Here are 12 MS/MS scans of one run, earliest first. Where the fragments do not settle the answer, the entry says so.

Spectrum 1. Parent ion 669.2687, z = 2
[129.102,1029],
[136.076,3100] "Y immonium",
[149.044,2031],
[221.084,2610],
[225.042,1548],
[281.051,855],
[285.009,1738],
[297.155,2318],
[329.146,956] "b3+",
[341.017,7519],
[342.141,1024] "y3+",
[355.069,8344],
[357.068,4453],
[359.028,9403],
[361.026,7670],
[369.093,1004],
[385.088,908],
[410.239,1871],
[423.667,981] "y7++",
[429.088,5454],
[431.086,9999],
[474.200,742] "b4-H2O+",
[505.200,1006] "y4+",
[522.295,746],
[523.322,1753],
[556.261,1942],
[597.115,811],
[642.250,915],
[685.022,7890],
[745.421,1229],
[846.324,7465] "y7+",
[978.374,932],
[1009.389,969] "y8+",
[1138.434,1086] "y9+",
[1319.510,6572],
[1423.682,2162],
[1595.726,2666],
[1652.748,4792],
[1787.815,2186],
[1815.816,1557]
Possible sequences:
1. QAEYPDEYHGE - 90%
Elemental formula: C58H76N14O23
Stretches of unproven order: Q1-A2, P5-E7, H9-E11

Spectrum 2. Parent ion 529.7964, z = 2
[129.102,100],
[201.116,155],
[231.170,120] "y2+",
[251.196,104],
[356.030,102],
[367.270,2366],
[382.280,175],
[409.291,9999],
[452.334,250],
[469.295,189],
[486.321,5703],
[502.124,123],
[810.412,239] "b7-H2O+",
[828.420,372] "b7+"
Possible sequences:
1. NEKQISQVL - 60%

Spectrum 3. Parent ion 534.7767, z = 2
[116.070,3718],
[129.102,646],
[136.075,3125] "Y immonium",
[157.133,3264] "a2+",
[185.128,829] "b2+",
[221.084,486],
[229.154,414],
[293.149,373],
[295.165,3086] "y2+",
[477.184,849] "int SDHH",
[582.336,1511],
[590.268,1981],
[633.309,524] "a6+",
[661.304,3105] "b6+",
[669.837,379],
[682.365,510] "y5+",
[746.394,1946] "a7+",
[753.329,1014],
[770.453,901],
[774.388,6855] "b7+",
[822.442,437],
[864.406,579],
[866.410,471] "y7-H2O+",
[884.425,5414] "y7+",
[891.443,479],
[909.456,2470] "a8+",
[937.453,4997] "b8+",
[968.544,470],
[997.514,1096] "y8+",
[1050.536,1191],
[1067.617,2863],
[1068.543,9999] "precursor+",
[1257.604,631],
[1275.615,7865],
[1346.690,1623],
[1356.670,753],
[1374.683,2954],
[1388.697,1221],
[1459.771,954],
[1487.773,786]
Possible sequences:
1. ALSDHHIYL - 99%
Elemental formula: C49H73N13O14
Stretches of unproven order: S3-D4

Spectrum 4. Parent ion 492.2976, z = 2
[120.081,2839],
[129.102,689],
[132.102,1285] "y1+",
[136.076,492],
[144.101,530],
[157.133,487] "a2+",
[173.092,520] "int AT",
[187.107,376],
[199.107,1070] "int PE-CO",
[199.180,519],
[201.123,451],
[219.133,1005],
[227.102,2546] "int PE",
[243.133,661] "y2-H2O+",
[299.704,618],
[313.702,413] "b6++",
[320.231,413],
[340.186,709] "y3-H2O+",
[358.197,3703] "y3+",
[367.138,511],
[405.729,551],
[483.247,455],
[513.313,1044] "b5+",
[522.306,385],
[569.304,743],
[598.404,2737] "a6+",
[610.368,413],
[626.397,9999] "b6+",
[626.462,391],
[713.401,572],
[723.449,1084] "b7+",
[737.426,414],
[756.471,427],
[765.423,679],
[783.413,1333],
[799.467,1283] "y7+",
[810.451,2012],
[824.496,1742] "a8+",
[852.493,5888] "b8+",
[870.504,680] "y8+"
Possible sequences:
1. LATRALPEL - 70%
2. LATRAIPEL - 30%

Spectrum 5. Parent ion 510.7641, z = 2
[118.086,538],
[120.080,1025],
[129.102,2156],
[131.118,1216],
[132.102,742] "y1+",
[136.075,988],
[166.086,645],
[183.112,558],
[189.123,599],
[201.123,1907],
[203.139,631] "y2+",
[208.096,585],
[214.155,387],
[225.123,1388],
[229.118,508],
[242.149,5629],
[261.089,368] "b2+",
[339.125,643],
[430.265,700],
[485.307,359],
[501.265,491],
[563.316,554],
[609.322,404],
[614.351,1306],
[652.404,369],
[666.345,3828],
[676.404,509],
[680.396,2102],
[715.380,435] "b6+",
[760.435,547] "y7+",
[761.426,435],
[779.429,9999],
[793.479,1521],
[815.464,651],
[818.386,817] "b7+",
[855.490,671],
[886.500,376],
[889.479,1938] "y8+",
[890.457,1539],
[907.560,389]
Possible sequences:
1. MENKVICAL - 90%
Elemental formula: C43H77N11O13S2
Stretches of unproven order: N3-I6

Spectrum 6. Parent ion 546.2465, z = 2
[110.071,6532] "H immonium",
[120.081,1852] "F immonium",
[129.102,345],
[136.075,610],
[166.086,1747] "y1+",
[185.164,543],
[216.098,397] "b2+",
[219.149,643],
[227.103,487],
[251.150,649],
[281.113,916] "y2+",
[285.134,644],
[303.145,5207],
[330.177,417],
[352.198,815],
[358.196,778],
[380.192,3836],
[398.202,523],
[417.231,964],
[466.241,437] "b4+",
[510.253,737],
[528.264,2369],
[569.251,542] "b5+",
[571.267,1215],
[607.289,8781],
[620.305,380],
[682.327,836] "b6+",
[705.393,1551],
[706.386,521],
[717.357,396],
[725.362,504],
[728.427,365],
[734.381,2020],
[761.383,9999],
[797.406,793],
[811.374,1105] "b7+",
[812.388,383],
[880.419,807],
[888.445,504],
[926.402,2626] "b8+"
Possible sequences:
1. SQIHCIEDF - 99%
Elemental formula: C47H70N12O16S
Stretches of unproven order: S1-Q2, I3-H4

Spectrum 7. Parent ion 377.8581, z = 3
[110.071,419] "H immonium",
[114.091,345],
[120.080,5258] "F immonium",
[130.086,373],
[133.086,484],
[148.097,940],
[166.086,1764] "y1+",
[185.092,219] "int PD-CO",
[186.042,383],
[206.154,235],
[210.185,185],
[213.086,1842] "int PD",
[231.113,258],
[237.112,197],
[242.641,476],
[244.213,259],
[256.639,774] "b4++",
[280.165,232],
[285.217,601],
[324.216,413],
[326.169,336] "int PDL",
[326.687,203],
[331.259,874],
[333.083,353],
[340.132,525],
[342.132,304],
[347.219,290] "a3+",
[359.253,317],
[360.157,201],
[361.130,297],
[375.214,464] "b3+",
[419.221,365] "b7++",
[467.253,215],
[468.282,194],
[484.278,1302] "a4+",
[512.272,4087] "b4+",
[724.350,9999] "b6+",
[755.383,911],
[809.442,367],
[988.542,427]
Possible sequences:
1. RAFHPDLEF - 99%
Elemental formula: C53H74N14O14
Stretches of unproven order: R1-F3, P5-D6

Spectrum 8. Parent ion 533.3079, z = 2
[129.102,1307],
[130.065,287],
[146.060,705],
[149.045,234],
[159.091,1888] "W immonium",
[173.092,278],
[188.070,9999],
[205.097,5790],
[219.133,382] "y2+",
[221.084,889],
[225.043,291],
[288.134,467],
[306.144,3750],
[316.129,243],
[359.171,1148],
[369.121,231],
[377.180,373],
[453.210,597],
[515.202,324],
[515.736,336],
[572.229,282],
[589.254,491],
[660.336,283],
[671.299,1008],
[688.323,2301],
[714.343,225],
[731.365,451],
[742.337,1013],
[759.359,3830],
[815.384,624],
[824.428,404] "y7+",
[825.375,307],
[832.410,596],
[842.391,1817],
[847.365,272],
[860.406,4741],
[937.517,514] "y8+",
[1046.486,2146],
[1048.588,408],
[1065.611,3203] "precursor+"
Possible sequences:
1. KLWKSGFSL - 90%
Elemental formula: C52H80N12O12
Stretches of unproven order: W3-F7, S8-L9

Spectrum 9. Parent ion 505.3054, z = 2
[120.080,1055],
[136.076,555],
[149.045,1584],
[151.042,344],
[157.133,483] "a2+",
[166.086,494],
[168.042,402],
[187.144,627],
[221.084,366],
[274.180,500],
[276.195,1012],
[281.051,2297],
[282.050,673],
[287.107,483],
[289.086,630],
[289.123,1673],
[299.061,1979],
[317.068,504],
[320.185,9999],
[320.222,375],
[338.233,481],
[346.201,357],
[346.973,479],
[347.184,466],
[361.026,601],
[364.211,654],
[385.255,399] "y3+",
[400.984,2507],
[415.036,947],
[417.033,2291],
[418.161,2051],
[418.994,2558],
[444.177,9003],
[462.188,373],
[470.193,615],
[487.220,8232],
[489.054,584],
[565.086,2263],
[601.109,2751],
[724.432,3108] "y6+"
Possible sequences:
1. ALTPLEPRL - 90%
Elemental formula: C46H80N12O13
Stretches of unproven order: A1-T3, P4-E6, P7-L9

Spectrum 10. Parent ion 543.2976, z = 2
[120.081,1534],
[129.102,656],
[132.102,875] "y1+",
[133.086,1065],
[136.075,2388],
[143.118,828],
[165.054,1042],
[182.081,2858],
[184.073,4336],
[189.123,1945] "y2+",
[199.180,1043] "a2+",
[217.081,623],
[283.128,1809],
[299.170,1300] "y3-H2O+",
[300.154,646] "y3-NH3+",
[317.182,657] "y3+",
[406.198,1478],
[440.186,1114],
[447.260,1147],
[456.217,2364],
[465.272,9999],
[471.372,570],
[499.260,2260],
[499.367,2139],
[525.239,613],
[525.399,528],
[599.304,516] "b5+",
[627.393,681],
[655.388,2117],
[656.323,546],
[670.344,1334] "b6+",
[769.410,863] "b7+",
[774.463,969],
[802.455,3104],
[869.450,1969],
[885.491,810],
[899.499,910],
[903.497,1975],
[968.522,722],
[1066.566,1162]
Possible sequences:
1. ILDEQAVQGL - 90%
Elemental formula: C47H80N12O17
Stretches of unproven order: I1-Q5

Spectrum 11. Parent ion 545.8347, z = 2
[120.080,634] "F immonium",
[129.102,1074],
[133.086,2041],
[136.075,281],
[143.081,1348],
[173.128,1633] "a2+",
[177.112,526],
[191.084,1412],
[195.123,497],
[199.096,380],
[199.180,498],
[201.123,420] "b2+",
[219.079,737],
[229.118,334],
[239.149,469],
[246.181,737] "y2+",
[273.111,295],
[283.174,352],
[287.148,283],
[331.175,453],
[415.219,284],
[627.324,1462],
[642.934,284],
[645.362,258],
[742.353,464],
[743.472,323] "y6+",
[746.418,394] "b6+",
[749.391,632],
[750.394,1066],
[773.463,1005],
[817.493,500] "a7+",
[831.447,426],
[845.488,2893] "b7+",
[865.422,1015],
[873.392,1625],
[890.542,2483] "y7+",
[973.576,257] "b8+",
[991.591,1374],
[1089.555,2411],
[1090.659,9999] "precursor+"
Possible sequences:
1. SLFERLVKV - 99%
Elemental formula: C51H87N13O13
Stretches of unproven order: S1-L2, E4-L6

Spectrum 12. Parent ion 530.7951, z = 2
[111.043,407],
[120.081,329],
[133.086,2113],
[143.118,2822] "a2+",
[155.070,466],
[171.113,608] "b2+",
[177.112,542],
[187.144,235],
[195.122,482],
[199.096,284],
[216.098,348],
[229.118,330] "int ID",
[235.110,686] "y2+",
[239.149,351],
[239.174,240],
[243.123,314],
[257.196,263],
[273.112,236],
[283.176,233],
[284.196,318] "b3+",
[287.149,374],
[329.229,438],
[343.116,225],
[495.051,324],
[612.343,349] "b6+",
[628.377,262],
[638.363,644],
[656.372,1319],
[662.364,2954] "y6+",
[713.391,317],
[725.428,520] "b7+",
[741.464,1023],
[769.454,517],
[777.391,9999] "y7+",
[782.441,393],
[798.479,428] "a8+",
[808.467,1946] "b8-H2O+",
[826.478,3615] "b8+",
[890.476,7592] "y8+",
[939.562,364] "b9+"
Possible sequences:
1. GLIDGRLTIC - 99%
Elemental formula: C45H81N13O14S
Stretches of unproven order: G1-L2, G5-R6

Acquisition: This one is from Homo sapiens. The study examines how the CDK4/6 inhibitor abemaciclib remodels the MHC class I immunopeptidome of breast cancer cells. This dataset covers HR+ CAMA-1 cells treated with abemaciclib or DMSO vehicle, with MHC-I associated peptides analysed by label-free LC-MS/MS. MHC-I associated peptides dried, solubilized in 5% ACN/4% formic acid, separated on 25 cm Aurora C18 column with 106-min gradient on Vanquish Neo UHPLC; Orbitrap Ascend, DDA with HCD 27%. Sample conditions: strain: CAMA-1; material: cell line; health: breast adenocarcinoma (HR+); treatment: abemaciclib. These are peptides measured without any protease digest. Acquired on LTQ FT.